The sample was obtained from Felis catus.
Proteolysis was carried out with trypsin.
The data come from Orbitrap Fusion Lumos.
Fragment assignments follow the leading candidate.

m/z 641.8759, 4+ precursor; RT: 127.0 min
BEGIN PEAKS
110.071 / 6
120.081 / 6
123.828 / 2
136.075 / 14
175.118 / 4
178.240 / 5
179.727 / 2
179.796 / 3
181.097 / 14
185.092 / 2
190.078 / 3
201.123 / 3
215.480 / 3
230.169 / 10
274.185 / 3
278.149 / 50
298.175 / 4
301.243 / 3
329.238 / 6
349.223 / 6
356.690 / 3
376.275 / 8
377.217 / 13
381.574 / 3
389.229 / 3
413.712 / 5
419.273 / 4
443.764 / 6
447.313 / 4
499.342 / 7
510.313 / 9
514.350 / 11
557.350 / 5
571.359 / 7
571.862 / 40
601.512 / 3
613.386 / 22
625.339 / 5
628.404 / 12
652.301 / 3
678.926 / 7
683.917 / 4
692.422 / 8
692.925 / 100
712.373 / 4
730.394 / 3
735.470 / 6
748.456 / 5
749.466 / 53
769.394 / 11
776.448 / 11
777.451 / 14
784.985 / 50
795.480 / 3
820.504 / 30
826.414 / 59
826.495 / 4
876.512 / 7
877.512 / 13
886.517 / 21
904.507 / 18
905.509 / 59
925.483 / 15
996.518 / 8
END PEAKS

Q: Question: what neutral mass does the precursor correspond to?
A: M = (m/z − 1.00728) × 4 = 2563.474 Da.

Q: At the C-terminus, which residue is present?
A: R = arginine.

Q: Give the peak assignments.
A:
  175.118 y1 +R
  274.185 y2 +V
  510.313 y4 +VH
  625.339 y5 +D
  712.373 y6 +S
  356.690 y6^2
  769.394 y7 +G
  826.414 y8 +G
  413.712 y8^2
  925.483 y9 +V
  996.518 y10 +A
  329.238 b1 +[+229.1629]-V
  557.350 b3 +VE
  514.350 b5^2 +LK[+229.1629]
  571.862 b6^2 +D
  628.404 b7^2 +L
  692.925 b8^2 +E
  749.466 b9^2 +L
  784.985 b10^2 +A
  820.504 b11^2 +A
  683.917 b8-18^2
  301.243 a1
  110.071 Imm-H
  230.169 cleaved tag

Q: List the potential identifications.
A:
1. [+229.1629]-VVELK[+229.1629]DLELAAVGGSDVHVR (high)

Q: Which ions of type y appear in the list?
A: y1, y2, y4, y5, y6, y7, y8, y9 and y10.

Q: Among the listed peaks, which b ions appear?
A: b1, b3, b5, b6, b7, b8, b9, b10 and b11.